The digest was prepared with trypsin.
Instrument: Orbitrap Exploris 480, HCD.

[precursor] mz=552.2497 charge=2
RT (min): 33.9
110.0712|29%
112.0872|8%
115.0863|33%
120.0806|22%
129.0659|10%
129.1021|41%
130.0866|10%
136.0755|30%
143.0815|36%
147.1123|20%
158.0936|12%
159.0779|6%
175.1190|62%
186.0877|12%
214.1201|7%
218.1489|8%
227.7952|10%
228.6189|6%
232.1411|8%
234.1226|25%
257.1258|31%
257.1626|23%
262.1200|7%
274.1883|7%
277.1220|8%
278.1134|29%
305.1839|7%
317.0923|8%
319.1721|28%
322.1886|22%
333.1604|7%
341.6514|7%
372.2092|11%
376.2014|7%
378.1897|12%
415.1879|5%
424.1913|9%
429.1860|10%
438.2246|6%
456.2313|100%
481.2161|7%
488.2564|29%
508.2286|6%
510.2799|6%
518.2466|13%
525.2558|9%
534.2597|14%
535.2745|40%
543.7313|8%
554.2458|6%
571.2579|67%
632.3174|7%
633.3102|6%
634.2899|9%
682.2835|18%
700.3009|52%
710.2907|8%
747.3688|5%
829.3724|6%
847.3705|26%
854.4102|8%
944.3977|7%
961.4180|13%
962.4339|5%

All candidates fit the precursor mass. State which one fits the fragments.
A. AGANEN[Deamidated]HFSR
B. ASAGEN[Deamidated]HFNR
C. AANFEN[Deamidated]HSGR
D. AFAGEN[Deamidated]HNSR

C fits best.

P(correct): 0.99
Annotation: 175.12: y1, 232.14: y2, 319.17: y3, 456.23: y4, 571.26: y5, 700.30: y6, 847.37: y7, 424.19: y7²⁺, 961.42: y8, 481.22: y8²⁺, 143.08: b2, 257.13: b3, 158.09: y1-NH3, 438.22: y4-H2O, 682.28: y6-H2O, 341.65: y6-H2O²⁺, 415.19: y7-H2O²⁺, 115.09: a2, 543.73: parent-NH3²⁺, 186.09: int AN, 234.12: int NF-CO, 262.12: int NF, 110.07: immonium H, 112.09: immonium R-NH3, 120.08: immonium F